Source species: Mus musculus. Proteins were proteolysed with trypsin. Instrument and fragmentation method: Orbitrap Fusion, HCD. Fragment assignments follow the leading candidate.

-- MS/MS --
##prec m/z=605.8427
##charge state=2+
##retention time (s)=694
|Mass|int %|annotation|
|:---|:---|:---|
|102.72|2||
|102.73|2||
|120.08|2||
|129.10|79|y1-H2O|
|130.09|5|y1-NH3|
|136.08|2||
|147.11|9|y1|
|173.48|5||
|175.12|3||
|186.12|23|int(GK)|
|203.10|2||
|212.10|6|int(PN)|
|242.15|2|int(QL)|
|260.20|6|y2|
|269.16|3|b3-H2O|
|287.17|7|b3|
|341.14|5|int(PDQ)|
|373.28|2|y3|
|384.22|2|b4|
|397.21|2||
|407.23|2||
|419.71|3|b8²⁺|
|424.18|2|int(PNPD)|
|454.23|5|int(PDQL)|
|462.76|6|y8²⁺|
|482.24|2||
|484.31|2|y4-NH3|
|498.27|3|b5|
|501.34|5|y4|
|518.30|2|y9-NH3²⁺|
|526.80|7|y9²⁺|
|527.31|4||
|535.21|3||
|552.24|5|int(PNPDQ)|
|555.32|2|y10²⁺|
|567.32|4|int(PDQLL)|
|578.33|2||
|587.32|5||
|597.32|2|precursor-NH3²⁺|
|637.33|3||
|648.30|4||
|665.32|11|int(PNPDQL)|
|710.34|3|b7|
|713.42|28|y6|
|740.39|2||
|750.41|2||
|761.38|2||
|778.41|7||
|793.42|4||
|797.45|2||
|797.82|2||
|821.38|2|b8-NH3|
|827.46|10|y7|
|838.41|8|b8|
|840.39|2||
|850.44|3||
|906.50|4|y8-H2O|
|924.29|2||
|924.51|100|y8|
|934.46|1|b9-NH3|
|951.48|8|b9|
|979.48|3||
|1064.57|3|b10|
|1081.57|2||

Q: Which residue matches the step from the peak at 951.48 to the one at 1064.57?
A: Measured gap 113.09 versus residue mass 113.08: a match to leucine or isoleucine (L/I).

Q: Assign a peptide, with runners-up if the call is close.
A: TGKPNPDQLLK
Est. probability: 99%